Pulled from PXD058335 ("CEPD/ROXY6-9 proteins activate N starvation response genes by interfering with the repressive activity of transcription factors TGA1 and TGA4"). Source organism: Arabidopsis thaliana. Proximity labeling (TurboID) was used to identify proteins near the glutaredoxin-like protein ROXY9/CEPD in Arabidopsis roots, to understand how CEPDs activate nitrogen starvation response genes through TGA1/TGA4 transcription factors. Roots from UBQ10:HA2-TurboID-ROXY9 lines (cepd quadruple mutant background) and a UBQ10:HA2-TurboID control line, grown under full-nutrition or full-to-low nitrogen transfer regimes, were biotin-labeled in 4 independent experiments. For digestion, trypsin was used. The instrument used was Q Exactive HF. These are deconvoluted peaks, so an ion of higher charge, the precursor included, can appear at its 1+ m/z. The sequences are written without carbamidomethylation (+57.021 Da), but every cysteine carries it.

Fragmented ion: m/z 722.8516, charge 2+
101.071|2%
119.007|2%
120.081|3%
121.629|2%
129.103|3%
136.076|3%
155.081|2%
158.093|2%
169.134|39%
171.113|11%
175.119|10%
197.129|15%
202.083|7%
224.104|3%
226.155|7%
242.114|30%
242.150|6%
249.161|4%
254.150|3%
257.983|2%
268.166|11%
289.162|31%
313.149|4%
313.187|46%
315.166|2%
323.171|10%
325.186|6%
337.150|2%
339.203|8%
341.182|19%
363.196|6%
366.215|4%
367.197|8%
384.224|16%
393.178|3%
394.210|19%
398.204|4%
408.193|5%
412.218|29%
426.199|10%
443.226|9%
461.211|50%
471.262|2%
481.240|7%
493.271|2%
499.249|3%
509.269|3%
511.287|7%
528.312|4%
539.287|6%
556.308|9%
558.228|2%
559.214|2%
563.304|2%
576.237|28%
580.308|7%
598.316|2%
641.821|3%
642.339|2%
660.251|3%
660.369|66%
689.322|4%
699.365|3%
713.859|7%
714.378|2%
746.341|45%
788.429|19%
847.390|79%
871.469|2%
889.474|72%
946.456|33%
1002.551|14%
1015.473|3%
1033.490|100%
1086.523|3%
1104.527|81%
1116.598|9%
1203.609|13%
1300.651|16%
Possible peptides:
- SGPVASVTGLN[Deamidated]GDNR - confident, 99%
Modified residues: deamidation on N11
Precursor mass error: -4.7 ppm
Matched intensity: 70%
Backbone bonds with an ion: 12 of 14
Annotation: y_10 1033.490 | y_11 1104.527 | y_8 847.390 | y_4 461.211 | a_4 313.187 | y_7 746.341 | int. PV-CO 169.134 | y_9 946.456 | y_2 289.162 | b_3 242.114 | b_5 412.218 | y_5 576.237 | b_4 341.182 | b_5-H2O 394.210 | y_13 1300.651 | a_5 384.224 | int. PV 197.129 | y_12 1203.609 | int. VA 171.113 | int. PVA 268.166 | b_4-H2O 323.171 | y_1 175.119 | b_6-H2O 481.240 | b_7-H2O 580.308 | int. GPVA 325.186 | y_6 689.322 | b_6 499.249 | int. GPV 254.150 | y_10-H2O 1015.473 | b_3-H2O 224.104 | b_8 699.365 | y_11-H2O 1086.523 | y_13-H2O^2 641.821 | y_5-H2O 558.228 | int. GP 155.081 | b_7 598.316 | y_5-NH3 559.214 | y_1-NH3 158.093